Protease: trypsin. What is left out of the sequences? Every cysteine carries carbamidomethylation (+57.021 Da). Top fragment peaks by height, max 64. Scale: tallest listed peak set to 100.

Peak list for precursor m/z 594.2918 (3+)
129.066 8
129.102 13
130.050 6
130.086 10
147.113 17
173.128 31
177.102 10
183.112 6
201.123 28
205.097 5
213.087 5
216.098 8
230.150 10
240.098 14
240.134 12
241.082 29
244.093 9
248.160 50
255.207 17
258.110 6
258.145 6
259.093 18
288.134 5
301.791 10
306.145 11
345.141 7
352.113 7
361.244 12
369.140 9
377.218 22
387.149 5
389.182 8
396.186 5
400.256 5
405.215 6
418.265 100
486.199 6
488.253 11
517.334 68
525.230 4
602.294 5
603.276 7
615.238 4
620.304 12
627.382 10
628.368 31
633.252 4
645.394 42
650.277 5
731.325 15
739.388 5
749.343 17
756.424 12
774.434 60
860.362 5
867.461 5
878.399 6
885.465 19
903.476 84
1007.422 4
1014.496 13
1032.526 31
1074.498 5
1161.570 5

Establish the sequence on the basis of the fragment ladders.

Converting the precursor at m/z 594.2918 (3+) to neutral mass gives 1779.854 Da.

y-ion series, C-terminus onward, starting at 19.018 (water plus a proton):
y1 147.113: +128.095 = K
y2 248.160: +101.047 = T
y3 361.244: +113.084 = L/I
y4 418.265: +57.021 = G
y5 517.334: +99.069 = V
y6 645.394: +128.060 = Q
y7 774.434: +129.040 = E
y8 903.476: +129.042 = E
y9 1032.526: +129.050 = E
y10 1161.570: +129.044 = E
Gap from the last y ion to MH+: 619.29 = an unread stretch

Beginning at a proton (1.007), read the b ions from the N-terminus:
b2 201.123: +200.116 = a gap that could be L/I + S, or T + V
b3 258.145: +57.022 = G
b4 405.215: +147.070 = F
b6 620.304: +215.089 = a gap that could be N + T, or Q + S
b7 749.343: +129.039 = E
b8 878.399: +129.056 = E
b9 1007.422: +129.023 = E

So far the sequence reads <200.116>GF<215.089>EEEEQVGLTK, with masses in place of the unread parts. L is written for L/I.

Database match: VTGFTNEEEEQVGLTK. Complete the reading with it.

200.116 = VT (calculated 200.116)
215.089 = TN (calculated 215.091)
Total: 1779.853 Da calculated, 1779.854 Da from the precursor.

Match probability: 99%
Matched peaks:
- y1-H2O, 129.10
- y1-NH3, 130.09
- y1, 147.11
- a2, 173.13
- int GF-CO, 177.10
- b2-H2O, 183.11
- b2, 201.12
- int GF, 205.10
- int TN, 216.10
- a3, 230.15
- int EQ-H2O, 240.10
- b3-H2O, 240.13
- int EE-H2O, 241.08
- int NE, 244.09
- y2, 248.16
- int EQ, 258.11
- b3, 258.15
- int EE, 259.09
- int TGF-H2O, 288.13
- int TGF, 306.15
- int TNE, 345.14
- y3, 361.24
- int EEQ-H2O, 369.14
- a4, 377.22
- int EEQ, 387.15
- y4-H2O, 400.26
- b4, 405.22
- y4, 418.27
- b5-H2O, 488.25
- y5, 517.33
- b6-H2O, 602.29
- b6-NH3, 603.28
- b6, 620.30
- y6-H2O, 627.38
- y6-NH3, 628.37
- y6, 645.39
- b7, 749.34
- y7-H2O, 756.42
- y7, 774.43
- b8, 878.40
- y8-H2O, 885.47
- y8, 903.48
- b9, 1007.42
- y9, 1032.53
- y10, 1161.57